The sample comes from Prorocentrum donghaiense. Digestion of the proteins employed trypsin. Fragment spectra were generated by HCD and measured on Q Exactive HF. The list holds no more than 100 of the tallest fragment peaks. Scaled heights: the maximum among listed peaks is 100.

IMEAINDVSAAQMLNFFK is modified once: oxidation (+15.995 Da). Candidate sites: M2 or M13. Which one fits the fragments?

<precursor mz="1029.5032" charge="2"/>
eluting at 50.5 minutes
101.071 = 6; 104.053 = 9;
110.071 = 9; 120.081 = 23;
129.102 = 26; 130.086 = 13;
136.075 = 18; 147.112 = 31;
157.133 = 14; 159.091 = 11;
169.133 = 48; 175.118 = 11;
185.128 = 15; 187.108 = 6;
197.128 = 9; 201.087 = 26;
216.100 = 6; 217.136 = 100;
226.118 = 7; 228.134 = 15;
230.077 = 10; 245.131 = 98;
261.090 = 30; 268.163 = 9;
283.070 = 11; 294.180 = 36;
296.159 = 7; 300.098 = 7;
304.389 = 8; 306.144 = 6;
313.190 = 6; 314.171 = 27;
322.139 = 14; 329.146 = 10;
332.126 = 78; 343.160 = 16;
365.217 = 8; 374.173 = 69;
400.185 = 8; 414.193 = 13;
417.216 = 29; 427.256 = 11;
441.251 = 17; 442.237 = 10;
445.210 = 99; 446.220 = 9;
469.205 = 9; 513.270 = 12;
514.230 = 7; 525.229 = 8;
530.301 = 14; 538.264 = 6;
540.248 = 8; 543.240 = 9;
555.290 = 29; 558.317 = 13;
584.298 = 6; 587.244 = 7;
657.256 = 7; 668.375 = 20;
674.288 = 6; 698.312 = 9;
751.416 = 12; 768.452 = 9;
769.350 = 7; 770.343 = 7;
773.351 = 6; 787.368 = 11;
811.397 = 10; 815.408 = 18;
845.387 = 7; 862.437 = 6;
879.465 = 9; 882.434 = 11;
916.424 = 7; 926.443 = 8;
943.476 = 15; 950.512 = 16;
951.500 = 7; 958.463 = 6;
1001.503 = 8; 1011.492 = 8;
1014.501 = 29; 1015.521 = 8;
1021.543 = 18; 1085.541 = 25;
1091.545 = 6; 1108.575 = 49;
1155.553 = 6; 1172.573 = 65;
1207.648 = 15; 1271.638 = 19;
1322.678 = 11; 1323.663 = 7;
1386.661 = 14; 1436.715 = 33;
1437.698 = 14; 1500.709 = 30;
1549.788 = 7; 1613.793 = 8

The modification is placed on M13, which gives IMEAINDVSAAQM[+15.9949]LNFFK. The ions b2 at 245.131, b3 at 374.173 and b4 at 445.210 fit M13 and not M2.

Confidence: 99%
What each peak is:
y1 147.112
y2 294.180
y3 441.251
y4 555.290
y5 668.375
y6 815.408
y7 943.476
y8 1014.501
y9 1085.541
y10 1172.573
y11 1271.638
y12 1386.661
y13 1500.709
y14 1613.793
b2 245.131
b3 374.173
b4 445.210
b7 787.368
y1-H2O 129.102
y1-NH3 130.086
y4-NH3 538.264
y6-CH4SO 751.416
y7-CH4SO 879.465
y7-NH3 926.443
y8-CH4SO 950.512
y9-CH4SO 1021.543
y10-CH4SO 1108.575
y10-NH3 1155.553
y11-CH4SO 1207.648
y12-CH4SO 1322.678
y13-CH4SO 1436.715
y14-CH4SO 1549.788
b7-H2O 769.350
b7-NH3 770.343
a2 217.136
a4 417.216
int AI-CO 157.133
int AI 185.128
int VS 187.108
int EA 201.087
int IN 228.134
int ND 230.077
int ME 261.090
int EAI-H2O 296.159
int EAI 314.171
int NDV 329.146
int MEA 332.126
int IND 343.160
imm. Q 101.071
imm. M 104.053
imm. F 120.081